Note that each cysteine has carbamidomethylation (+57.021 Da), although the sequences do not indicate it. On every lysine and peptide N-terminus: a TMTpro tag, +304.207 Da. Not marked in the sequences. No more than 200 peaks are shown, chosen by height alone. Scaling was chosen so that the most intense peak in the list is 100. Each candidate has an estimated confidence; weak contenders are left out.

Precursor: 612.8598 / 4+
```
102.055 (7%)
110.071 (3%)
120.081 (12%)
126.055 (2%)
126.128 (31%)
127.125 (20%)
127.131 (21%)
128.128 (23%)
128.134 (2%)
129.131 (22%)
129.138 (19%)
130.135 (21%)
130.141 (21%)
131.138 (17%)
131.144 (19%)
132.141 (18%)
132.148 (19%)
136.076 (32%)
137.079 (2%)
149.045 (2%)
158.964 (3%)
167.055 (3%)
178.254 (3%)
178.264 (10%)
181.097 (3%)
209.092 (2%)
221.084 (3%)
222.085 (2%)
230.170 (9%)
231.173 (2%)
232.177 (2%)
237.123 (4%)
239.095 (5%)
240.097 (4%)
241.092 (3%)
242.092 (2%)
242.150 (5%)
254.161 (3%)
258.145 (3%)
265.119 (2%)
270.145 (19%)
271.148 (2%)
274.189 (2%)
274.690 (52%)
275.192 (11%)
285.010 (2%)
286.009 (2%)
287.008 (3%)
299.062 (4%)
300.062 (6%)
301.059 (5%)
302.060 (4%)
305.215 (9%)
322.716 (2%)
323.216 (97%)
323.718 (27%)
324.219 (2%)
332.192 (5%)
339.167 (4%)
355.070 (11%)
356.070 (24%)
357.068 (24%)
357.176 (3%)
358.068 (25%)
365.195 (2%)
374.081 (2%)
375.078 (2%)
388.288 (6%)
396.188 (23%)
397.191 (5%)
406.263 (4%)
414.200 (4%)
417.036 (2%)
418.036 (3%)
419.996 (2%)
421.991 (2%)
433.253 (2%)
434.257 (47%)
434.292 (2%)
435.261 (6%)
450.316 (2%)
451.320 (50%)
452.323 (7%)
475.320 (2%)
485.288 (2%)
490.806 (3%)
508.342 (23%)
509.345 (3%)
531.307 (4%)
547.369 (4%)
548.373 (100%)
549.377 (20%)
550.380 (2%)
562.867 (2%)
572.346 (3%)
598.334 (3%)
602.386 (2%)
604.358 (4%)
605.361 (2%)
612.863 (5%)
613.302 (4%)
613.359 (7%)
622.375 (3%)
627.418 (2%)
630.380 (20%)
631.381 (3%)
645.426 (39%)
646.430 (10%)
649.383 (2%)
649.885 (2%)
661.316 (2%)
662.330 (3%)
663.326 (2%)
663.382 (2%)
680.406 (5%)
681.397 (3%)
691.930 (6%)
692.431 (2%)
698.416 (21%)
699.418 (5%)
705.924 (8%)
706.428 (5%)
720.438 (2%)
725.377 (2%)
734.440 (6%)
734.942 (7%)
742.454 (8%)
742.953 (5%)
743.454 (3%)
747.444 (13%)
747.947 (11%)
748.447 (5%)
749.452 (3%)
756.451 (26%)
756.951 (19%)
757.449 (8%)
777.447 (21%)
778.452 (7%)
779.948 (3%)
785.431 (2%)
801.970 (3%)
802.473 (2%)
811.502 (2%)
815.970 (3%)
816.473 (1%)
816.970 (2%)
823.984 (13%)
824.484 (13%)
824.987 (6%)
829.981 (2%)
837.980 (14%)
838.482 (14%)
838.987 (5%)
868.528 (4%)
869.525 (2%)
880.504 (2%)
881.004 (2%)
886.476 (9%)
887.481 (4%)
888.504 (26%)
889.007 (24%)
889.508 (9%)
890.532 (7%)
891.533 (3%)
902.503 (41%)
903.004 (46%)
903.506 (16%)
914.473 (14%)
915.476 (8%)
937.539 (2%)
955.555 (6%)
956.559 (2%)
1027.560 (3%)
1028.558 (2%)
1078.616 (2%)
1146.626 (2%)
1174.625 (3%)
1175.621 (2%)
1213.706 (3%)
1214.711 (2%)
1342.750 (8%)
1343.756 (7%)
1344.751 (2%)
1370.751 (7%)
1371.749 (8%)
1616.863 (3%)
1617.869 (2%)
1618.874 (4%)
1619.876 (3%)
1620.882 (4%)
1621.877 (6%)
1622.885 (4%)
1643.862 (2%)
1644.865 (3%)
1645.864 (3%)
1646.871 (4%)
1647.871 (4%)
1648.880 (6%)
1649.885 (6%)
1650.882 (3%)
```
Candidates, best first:
1) EPVFIPRPGITYEPPK (confidence 99%)
Modified residues: only the fixed ones
Molecular formula: C104[13C]14H184N22[15N]4O29
Calculated monoisotopic mass: 2447.4074 Da
Bonds covered: 13 of 15
Protein: Myosin-binding protein C, cardiac-type (Mybpc3, O70468)
Taxon: Mus musculus
Stretches of unproven order: P6-R7, P8-G9
Explained peaks: {"451.320": "y1", "548.373": "y2", "274.690": "y2^2+", "645.426": "y3", "323.216": "y3^2+", "937.539": "y5", "779.948": "y11^2+", "434.257": "b1", "531.307": "b2", "630.380": "b3", "777.447": "b4", "890.532": "b5", "572.346": "b7^2+", "649.383": "b9^2+", "705.924": "b10^2+", "756.451": "b11^2+", "837.980": "b12^2+", "902.503": "b13^2+", "434.292": "y1-NH3", "627.418": "y3-H2O", "747.444": "b11-H2O^2+", "406.263": "a1", "602.386": "a3", "749.452": "a4", "612.863": "p^4+", "237.123": "TY-CO internal", "254.161": "PR internal", "265.119": "TY internal", "661.316": "PGITYE internal", "102.055": "E immonium", "120.081": "F immonium", "136.076": "Y immonium", "305.215": "cleaved tag", "126.128": "reporter", "127.125": "reporter", "127.131": "reporter", "128.128": "reporter", "128.134": "reporter", "129.131": "reporter", "129.138": "reporter", "130.135": "reporter", "130.141": "reporter", "131.138": "reporter", "131.144": "reporter", "132.141": "reporter", "132.148": "reporter", "137.079": "Y immonium iso1", "275.192": "y2^2+ iso1", "323.718": "y3^2+ iso1", "324.219": "y3^2+ iso2", "435.261": "b1 iso1", "452.323": "y1 iso1", "549.377": "y2 iso1", "550.380": "y2 iso2", "631.381": "b3 iso1", "646.430": "y3 iso1", "649.885": "b9^2+ iso1", "706.428": "b10^2+ iso1", "747.947": "b11-H2O^2+ iso1", "748.447": "b11-H2O^2+ iso2", "756.951": "b11^2+ iso1", "757.449": "b11^2+ iso2", "778.452": "b4 iso1", "838.482": "b12^2+ iso1", "838.987": "b12^2+ iso2", "891.533": "b5 iso1", "903.004": "b13^2+ iso1", "903.506": "b13^2+ iso2"}

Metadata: The sample was sourced from Mus musculus. Recorded for this sample: material: heart. Protease used: trypsin. Instrument = Orbitrap Fusion Lumos; fragmentation = HCD.